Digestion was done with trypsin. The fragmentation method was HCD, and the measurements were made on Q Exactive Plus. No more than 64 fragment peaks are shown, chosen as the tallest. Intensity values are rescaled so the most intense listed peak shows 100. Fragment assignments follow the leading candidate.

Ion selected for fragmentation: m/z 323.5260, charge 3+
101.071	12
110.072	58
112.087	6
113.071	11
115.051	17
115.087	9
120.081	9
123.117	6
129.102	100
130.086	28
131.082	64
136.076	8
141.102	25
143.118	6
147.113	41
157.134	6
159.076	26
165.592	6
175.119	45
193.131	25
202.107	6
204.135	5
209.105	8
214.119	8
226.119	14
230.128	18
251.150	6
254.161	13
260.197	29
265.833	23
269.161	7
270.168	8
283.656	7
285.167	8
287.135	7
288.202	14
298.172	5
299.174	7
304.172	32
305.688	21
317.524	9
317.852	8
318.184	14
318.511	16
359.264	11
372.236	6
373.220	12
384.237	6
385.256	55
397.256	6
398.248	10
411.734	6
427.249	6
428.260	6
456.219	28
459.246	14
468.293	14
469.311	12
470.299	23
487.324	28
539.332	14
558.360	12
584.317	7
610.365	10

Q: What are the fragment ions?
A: 175.119 [y1], 288.202 [y2], 385.256 [y3], 193.131 [y3^2], 254.161 [b2], 456.219 [b4], 584.317 [b5], 610.365 [y5-H2O], 305.688 [y5-H2O^2], 283.656 [b5-H2O^2], 317.524 [p-H2O^3], 317.852 [p-NH3^3], 112.087 [Imm-R-NH3]

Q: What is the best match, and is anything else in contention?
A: RPSDKPLR
Estimated probability: 0.99

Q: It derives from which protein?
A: Elongation factor 1-alpha 1 (A1, P0DH99), residues 228 to 235 (not unique: other genes encoding it, 3).